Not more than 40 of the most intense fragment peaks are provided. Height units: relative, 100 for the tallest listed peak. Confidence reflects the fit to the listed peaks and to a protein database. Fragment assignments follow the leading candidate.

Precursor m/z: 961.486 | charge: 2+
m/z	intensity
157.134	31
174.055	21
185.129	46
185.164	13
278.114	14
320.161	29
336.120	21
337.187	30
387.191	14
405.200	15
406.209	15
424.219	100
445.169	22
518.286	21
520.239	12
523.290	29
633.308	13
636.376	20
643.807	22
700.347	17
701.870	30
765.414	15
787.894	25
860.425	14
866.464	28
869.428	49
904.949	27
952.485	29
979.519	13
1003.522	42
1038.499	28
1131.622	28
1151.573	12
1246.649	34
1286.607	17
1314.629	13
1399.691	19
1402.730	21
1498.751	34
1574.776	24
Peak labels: 157.134 a2, 185.129 b2, 278.114 int(SW(kyn)), 320.161 y2-NH3, 336.120 int(YGD), 337.187 y2, 406.209 y3-H2O, 424.219 y3, 520.239 b5, 523.290 y4, 636.376 y5, 643.807 b12^2+, 700.347 b13^2+, 701.870 y12^2+, 765.414 y6, 787.894 y14^2+, 860.425 y15-H2O^2+, 866.464 y7, 869.428 y15^2+, 904.949 y16^2+, 952.485 precursor-H2O^2+, 1003.522 y8, 1038.499 b10-H2O, 1131.622 y9, 1246.649 y10, 1286.607 b12, 1399.691 b13, 1402.730 y12, 1498.751 b14, 1574.776 y14
Peptide candidates: {"IAYGDGVDKHTELVSW(kyn)K": "90%"}
PTMs: oxidation to kynurenine on W16
Calculated monoisotopic mass: 1920.9581 Da
Bond coverage: 13 of 16
Precursor neutral mass: 1920.957 Da

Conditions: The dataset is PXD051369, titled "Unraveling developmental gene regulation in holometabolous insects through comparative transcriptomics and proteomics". This sample is of Bombyx mori origin. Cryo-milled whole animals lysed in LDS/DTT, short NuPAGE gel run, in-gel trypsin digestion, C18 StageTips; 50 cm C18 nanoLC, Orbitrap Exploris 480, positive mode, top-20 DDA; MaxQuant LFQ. The sample: material: whole animal; time: egg, freshly laid (white); stage: egg. The digestion used trypsin. How were the spectra acquired? On Orbitrap Exploris 480, using HCD.